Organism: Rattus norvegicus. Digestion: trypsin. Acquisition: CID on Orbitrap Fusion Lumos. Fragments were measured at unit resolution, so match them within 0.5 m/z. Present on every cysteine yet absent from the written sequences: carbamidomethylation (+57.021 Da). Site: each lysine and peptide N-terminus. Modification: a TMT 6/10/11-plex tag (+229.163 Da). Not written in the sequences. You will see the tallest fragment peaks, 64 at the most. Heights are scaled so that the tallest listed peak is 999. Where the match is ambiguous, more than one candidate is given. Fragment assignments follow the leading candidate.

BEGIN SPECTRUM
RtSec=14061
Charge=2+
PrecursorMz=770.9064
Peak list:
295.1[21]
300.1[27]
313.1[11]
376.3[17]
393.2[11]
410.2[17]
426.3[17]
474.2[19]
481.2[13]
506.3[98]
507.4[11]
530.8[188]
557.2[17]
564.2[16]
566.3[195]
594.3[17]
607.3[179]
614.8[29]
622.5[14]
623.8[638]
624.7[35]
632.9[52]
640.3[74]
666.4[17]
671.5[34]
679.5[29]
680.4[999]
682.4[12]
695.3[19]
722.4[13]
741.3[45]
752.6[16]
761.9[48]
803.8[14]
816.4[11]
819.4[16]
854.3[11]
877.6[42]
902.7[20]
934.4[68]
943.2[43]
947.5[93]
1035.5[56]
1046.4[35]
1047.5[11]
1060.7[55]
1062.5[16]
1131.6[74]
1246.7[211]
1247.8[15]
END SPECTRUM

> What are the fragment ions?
[(295.1, "y2 +LY"), (481.2, "y4 +AD"), (934.4, "y8"), (1035.5, "y9 +T"), (506.3, "b2 +YI"), (607.3, "b3 +T"), (947.5, "b6 +PDQ"), (1060.7, "b7 +L"), (1131.6, "b8 +A"), (1246.7, "b9 +D"), (761.9, "precursor-H2O++"), (507.4, "b2 M+1"), (1247.8, "b9 M+1")]

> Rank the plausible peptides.
  YITPDQLADLY, probability 99%

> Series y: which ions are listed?
y2, y4, y8 and y9.

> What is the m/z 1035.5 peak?
The ion at m/z 1035.5 is y9, corresponding to the last 9 residues (TPDQLADLY), charge 1+.